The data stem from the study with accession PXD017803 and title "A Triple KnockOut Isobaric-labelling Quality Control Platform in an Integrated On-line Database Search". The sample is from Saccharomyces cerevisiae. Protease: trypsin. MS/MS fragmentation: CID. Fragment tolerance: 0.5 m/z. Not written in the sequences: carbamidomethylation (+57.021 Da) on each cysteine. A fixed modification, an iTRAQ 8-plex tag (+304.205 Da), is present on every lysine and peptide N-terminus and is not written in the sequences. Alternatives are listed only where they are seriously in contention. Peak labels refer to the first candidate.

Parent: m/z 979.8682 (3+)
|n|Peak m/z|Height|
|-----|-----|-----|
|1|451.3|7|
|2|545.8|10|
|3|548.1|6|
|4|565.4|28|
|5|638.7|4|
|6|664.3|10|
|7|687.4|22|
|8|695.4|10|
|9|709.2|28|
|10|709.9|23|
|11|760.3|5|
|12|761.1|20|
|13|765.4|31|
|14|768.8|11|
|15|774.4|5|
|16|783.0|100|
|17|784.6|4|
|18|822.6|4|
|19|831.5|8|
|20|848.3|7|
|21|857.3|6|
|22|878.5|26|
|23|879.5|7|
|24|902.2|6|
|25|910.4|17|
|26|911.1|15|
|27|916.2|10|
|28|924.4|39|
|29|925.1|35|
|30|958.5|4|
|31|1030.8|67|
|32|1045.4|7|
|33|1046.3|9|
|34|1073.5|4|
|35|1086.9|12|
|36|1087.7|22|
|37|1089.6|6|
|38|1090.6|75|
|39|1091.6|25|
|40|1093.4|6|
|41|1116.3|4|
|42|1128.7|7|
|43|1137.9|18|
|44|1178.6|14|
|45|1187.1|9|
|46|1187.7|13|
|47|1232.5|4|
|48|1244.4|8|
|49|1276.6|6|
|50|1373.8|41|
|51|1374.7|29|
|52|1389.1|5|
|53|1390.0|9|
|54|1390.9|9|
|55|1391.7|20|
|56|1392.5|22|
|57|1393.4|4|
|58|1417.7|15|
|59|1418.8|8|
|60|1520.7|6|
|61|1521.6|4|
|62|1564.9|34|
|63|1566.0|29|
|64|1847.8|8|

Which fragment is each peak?
y1 +K at 451.3, y2 +N at 565.4, y4 +TV at 765.4, y5 +I at 878.5, y7 +PD at 1090.6, y7 2+ at 545.8, y8 +W at 1276.6, y9 +P at 1373.8, y9 2+ at 687.4, y10 +F at 1520.7, y10 2+ at 761.1, y13 2+ +NGQ at 910.4, b6 at 958.5, b8 +CN at 1232.5, b10 +GQ at 1417.7, b10 2+ at 709.2, b11 +F at 1564.9, b11 2+ at 783.0, b12 2+ +P at 831.5, b13 2+ +W at 924.4, b15 2+ +PD at 1030.8, b16 2+ +I at 1086.9, b17 2+ +T at 1137.9, y7-NH3 at 1073.5, b12-H2O 2+ at 822.6, b17-H2O 2+ at 1128.7, b18-NH3 2+ or b18-H2O 2+ at 1178.6, y5 isotope at 879.5, y7 isotope at 1091.6, y9 isotope at 1374.7, b10 isotope at 1418.8, y10 isotope at 1521.6, b11 isotope at 1566.0

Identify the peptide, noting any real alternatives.
SRPVITCNGQFPWPDITVNK
ID confidence: very high

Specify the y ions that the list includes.
y1, y2, y4, y5, y7, y8, y9, y10 and y13.

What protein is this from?
Iron transport multicopper oxidase FET3 (FET3, P38993), residues 42 to 61.